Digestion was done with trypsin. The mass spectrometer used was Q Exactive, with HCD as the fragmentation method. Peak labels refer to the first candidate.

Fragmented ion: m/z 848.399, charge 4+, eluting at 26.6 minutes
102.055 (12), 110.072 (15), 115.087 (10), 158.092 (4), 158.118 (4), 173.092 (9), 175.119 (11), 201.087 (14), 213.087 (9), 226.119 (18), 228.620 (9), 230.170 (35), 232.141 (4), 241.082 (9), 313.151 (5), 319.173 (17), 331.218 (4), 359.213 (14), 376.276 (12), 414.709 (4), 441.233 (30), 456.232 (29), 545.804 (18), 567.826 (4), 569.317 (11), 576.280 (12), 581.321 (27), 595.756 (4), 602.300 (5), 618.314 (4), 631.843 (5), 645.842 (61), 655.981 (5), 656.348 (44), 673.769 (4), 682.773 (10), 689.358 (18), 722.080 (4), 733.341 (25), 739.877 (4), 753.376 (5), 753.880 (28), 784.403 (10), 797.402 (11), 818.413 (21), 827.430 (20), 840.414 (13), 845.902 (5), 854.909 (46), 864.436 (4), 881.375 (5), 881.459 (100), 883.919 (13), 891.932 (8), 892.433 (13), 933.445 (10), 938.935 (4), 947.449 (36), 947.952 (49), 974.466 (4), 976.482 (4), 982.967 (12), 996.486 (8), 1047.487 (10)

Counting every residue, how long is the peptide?
It contains 27 residues.

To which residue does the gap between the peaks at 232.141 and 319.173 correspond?
Delta = 87.032; match: serine (S) (residue mass 87.032).

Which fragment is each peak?
175.119 = y1 +R | 232.141 = y2 +G | 319.173 = y3 +S | 456.232 = y4 +H | 228.620 = y4^2+ | 569.317 = y5 +L | 656.348 = y6 +S | 784.403 = y7 +Q | 881.459 = y8 +P | 441.233 = y8^2+ | 996.486 = y9 +D | 359.213 = b1 +(tmt)-E | 618.314 = b3 +MQ | 733.341 = b4 +D | 545.804 = b5^2+ +K(tmt) | 581.321 = b6^2+ +A | 645.842 = b7^2+ +E | 689.358 = b8^2+ +S | 753.880 = b9^2+ +E | 797.402 = b10^2+ +S | 854.909 = b11^2+ +D | 947.449 = b13^2+ +GQ | 982.967 = b14^2+ +A | 1047.487 = b15^2+ +E | 158.092 = y1-17 | 864.436 = y8-17 | 576.280 = y11-17^2+ | 845.902 = b11-18^2+ | 938.935 = b13-17^2+ | 331.218 = a1 | 173.092 = internal TA | 201.087 = internal AE | 213.087 = internal DP | 226.119 = internal PQ | 313.151 = internal PQS | 102.055 = imm(E) | 110.072 = imm(H) | 230.170 = intact tag | 947.952 = b13^2+ isotope

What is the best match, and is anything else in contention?
1) (tmt)-EMQDK(tmt)AESESDGQAEETADPQSLHSGR, probability 99%

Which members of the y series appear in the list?
y1, y2, y3, y4, y5, y6, y7, y8 and y9.

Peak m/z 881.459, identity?
That peak, m/z 881.459, is y8: the last 8 residues (PQSLHSGR), charge 1+.